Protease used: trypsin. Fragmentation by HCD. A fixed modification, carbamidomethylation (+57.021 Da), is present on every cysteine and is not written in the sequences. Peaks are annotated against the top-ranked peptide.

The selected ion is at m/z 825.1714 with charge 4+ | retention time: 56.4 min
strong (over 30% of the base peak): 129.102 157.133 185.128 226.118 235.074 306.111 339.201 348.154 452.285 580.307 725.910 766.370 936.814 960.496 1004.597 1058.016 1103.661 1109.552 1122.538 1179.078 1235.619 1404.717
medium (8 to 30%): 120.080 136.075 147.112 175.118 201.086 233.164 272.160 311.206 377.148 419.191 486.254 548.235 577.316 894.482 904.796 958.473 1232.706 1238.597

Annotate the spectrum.
y1 +R: 175.12
y4 +EYL: 580.31
y6 +AD: 766.37
y9 +SQK: 1109.55
y10 +E: 1238.60
y15(2+): 958.47
y17(2+) +AQ: 1058.02
y18(2+) +E: 1122.54
y19(2+) +L: 1179.08
y20(2+) +L: 1235.62
y24(2+): 1404.72
y24(3+): 936.81
y25(3+) +A: 960.50
b2 +IA: 185.13
b3 +S: 272.16
b4 +M[Oxidation]: 419.19
a2: 157.13
int EA: 201.09
int APG: 226.12
int SM[Oxidation]: 235.07
int ASM[Oxidation]: 306.11
int PGAL: 339.20
int ASM[Oxidation]A: 377.15
int PGALL: 452.29
Imm-Y: 136.08

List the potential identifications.
IASM[Oxidation]APGALLLEAQKEYEKESQKADEYLR
Confidence: 99%
Runners-up: none found

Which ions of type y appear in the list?
y1, y4, y6, y9, y10, y15, y17, y18, y19, y20, y24 and y25.

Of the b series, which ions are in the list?
b2, b3 and b4.